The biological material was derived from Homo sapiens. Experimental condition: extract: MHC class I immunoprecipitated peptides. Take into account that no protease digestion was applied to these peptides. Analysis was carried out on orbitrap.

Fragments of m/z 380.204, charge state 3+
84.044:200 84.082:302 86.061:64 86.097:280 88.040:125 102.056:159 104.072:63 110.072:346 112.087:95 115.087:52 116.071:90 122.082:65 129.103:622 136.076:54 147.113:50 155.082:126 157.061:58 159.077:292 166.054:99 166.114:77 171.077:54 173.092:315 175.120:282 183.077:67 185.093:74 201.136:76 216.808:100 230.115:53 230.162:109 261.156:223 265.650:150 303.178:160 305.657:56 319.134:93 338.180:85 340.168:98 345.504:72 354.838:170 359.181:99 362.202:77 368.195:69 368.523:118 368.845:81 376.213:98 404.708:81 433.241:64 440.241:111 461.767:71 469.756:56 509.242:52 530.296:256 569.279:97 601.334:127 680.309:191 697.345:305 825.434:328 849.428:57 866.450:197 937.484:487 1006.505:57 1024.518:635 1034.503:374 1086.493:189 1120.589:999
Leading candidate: EALKQEHQR (prob. 0.99)
PTMs: none
Molecular formula: C47H79N17O16
Theoretical neutral mass: 1137.5891 Da
Share of listed intensity explained: 32%
Cleavages seen: 7 of 8
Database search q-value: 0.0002
Organism: Homo sapiens
Precursor neutral mass: 1137.590 Da
Order taken from the database: E1-A2
Peak annotations:
84.044 200 imm(E-H2O)
84.082 302 imm(K-NH3)
86.061 64 ?
86.097 280 imm(L/I)
88.040 125 ?
102.056 159 a1
104.072 63 ?
110.072 346 imm(H)
112.087 95 imm(R-NH3)
115.087 52 ?
116.071 90 ?
122.082 65 ?
129.103 622 ?
136.076 54 ?
147.113 50 ?
155.082 126 ?
157.061 58 ?
159.077 292 ?
166.054 99 ?
166.114 77 ?
171.077 54 ?
173.092 315 a2
175.120 282 y1
183.077 67 b2-H2O
185.093 74 ?
201.136 76 ?
216.808 100 ?
230.115 53 ?
230.162 109 ?
261.156 223 ?
265.650 150 ?
303.178 160 y2
305.657 56 ?
319.134 93 ?
338.180 85 ?
340.168 98 y5-H2O++
345.504 72 ?
354.838 170 ?
359.181 99 ?
362.202 77 ?
368.195 69 ?
368.523 118 ?
368.845 81 ?
376.213 98 ?
404.708 81 y6-NH3++
433.241 64 ?
440.241 111 y3
461.767 71 ?
469.756 56 y7++
509.242 52 ?
530.296 256 ?
569.279 97 y4
601.334 127 ?
680.309 191 y5-NH3
697.345 305 y5
825.434 328 y6
849.428 57 ?
866.450 197 ?
937.484 487 ?
1006.505 57 ?
1024.518 635 ?
1034.503 374 ?
1086.493 189 ?
1120.589 999 ?